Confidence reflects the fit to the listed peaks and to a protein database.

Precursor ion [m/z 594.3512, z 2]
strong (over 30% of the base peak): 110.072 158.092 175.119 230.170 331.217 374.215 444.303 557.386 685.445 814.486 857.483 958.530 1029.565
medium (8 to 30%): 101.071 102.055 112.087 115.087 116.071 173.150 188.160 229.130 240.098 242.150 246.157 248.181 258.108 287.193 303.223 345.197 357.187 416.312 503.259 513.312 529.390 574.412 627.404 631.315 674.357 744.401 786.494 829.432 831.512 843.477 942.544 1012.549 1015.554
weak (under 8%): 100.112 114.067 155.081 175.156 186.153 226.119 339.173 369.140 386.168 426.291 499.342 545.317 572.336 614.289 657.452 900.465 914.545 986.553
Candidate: (+229.16)-TLLQEQAR
ID confidence: confident
Molecular formula: C48[13C]4H91N14[15N]O16
Precursor error: +0.5 ppm
Bond coverage: 7 of 7
Peak annotations: 101.07 (imm Q), 102.06 (imm E), 112.09 (imm R-NH3), 158.09 (y1-NH3), 175.12 (y1), 229.13 (y2-NH3), 230.17 (intact tag), 240.10 (internal QE-H2O), 242.15 (internal LQ), 246.16 (y2), 258.11 (internal QE), 303.22 (a1), 331.22 (b1), 357.19 (y3-NH3), 374.22 (y3), 386.17 (internal QEQ), 416.31 (a2), 426.29 (b2-H2O), 444.30 (b2), 503.26 (y4), 529.39 (a3), 557.39 (b3), 614.29 (y5-NH3), 631.32 (y5), 657.45 (a4), 685.45 (b4), 744.40 (y6), 786.49 (a5), 814.49 (b5), 857.48 (y7), 914.55 (a6), 942.54 (b6)

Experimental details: The sample is from Homo sapiens. Sample details: material: lysate mix of HEK293, K-562, HepG2 cells and placenta; method: kinobeads pull-down, TMT labelled. The digestion used trypsin.